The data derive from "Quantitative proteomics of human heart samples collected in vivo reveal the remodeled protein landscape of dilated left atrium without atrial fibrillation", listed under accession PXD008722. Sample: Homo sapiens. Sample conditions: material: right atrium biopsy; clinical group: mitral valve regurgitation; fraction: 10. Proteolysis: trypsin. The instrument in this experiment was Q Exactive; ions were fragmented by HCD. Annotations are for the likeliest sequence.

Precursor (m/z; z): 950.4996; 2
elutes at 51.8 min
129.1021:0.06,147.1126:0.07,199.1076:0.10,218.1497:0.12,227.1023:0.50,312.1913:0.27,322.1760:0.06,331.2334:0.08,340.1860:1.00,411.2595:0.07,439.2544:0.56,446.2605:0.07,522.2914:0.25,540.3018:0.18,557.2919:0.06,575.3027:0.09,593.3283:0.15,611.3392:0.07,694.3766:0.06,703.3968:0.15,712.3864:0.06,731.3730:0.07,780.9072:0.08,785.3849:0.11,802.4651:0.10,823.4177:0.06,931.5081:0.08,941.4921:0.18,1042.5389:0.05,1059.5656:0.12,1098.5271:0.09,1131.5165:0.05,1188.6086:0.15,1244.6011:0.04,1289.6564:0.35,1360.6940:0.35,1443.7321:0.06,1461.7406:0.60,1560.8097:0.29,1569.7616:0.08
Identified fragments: 147.11 (y1), 446.26 (y4), 575.30 (y5), 703.40 (y6), 1059.57 (y10), 1188.61 (y11), 712.39 (b6), 129.10 (y1-H2O), 557.29 (y5-H2O), 1042.54 (y10-NH3), 694.38 (b6-H2O), 823.42 (b7-H2O), 941.49 (precursor-H2O++)
Interpretation: EDLKLP(ox)EGELGKEIEGK (outside chance)